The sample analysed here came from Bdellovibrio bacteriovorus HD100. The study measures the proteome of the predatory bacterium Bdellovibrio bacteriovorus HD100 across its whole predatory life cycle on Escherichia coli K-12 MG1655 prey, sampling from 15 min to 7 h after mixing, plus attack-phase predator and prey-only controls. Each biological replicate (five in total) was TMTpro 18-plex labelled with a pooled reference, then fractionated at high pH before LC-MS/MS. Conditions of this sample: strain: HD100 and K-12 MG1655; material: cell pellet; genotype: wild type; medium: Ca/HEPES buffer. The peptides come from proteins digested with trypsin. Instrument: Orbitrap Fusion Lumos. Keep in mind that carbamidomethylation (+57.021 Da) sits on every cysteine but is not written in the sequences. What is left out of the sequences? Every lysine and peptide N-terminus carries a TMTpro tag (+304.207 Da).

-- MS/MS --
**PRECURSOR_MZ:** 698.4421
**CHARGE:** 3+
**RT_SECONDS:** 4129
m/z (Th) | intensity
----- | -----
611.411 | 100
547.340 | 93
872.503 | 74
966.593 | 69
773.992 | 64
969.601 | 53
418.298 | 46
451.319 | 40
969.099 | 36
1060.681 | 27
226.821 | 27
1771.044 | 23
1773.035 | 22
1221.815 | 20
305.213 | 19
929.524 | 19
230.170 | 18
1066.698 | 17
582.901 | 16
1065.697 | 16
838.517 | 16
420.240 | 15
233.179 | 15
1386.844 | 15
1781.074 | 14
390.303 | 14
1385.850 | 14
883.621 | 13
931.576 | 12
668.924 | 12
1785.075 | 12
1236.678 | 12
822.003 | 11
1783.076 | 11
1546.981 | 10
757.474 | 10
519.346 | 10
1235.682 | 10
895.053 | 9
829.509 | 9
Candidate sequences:
1) LEPLDGPALKK (likely)
2) LEPLDGPAIKK (long shot)
Measured neutral mass: 2092.304 Da
Fragment matches (top candidate): cleaved tag 305.21; a1 390.30; b1 418.30; y1 451.32; a2 519.35; b2 547.34; y5(2+) 582.90; y6(2+) 611.41; y7(2+) 668.92; b4 757.47; y9(2+) 773.99; b10(2+) 822.00; y10-H2O(2+) 829.51; y10(2+) 838.52; b5 872.50; y2 883.62; b6 929.52; y6 1221.82; y9 1546.98